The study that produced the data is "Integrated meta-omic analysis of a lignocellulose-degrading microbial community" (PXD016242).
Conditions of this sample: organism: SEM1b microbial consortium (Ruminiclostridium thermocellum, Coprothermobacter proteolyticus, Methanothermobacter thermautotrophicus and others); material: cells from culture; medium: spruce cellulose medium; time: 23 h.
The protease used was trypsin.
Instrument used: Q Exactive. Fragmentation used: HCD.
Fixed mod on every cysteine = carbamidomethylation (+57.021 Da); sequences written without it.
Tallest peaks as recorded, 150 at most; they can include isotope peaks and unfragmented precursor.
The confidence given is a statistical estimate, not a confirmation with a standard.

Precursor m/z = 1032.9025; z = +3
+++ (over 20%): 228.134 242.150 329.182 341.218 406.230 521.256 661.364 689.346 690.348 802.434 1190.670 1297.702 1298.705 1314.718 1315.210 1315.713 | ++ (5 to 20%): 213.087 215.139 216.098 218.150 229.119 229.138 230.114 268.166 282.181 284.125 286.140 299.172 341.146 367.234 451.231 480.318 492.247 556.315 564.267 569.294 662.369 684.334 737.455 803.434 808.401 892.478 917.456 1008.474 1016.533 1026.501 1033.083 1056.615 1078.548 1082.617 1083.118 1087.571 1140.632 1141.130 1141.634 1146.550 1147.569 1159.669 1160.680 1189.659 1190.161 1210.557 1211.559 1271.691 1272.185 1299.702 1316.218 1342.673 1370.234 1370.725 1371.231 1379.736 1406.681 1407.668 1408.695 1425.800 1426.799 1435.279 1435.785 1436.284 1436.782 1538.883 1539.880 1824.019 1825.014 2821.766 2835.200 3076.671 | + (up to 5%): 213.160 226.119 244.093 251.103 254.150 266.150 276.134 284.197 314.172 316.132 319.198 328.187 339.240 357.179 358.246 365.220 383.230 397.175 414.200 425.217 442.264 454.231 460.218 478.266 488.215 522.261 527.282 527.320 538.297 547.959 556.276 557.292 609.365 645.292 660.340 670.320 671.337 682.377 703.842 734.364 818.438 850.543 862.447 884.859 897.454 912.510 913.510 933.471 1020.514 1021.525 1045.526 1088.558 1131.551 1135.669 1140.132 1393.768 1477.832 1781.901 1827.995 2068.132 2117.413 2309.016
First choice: NILQSYVDVLQGLDLKPLAVDIPAN(deam)STAK (confidence 99%)
Modifications: deamidation on N25; Elemental formula: C139H230N34O45; Precursor error: +3.3 ppm; Intensity explained: 63%; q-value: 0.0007; Protein: Type IV pilus assembly protein PilM (Cthe_0656, A3DD62); Location: 150-178; Protein's organism: Acetivibrio thermocellus
Marked peaks:
- 218.150: y2+
- 319.198: y3+
- 406.230: y4+
- 521.256: y5+
- 689.346: y7+
- 802.434: y8+
- 917.456: y9+
- 1016.533: y10+
- 1087.571: y11+
- 1297.702: y13+
- 1425.800: y14+
- 1538.883: y15+
- 1824.019: y18+
- 912.510: y18++
- 1082.617: y21++
- 1140.132: y22++
- 1189.659: y23++
- 1314.718: y25++
- 1435.279: y27++
- 228.134: b2+
- 341.218: b3+
- 556.315: b5+
- 818.438: b7+
- 933.471: b8+
- 671.337: y7-H2O+
- 1370.234: y26-NH3++
- 538.297: b5-H2O+
- 213.160: int(VL)
- 216.098: int(QS)
- 229.119: int(LD)
- 242.150: int(LQ)
- 251.103: int(SY)
- 282.181: int(PLA)
- 284.125: int(PAN(deam))
- 284.197: int(LAV)
- 286.140: int(GLD)
- 299.172: int(LQG)
- 314.172: int(VDV)
- 328.187: int(DVL)
- 329.182: int(LQS)
- 339.240: int(LKP)
- 414.200: int(QGLD)
- 442.264: int(ILQS)
- 492.247: int(LQSY)
- 609.365: int(PLAVDI)
- 229.138: b2+ iso1
- 522.261: y5+ iso1
- 690.348: y7+ iso1
- 803.434: y8+ iso1
- 1083.118: y21++ iso1
- 1190.161: y23++ iso1
- 1190.670: y23++ iso2
- 1298.705: y13+ iso1
- 1299.702: y13+ iso2
- 1315.210: y25++ iso1
- 1315.713: y25++ iso2
- 1316.218: y25++ iso3
- 1370.725: y26-NH3++ iso1
- 1371.231: y26-NH3++ iso2
- 1426.799: y14+ iso1
- 1435.785: y27++ iso1
- 1436.284: y27++ iso2
- 1436.782: y27++ iso3
- 1539.880: y15+ iso1
- 1825.014: y18+ iso1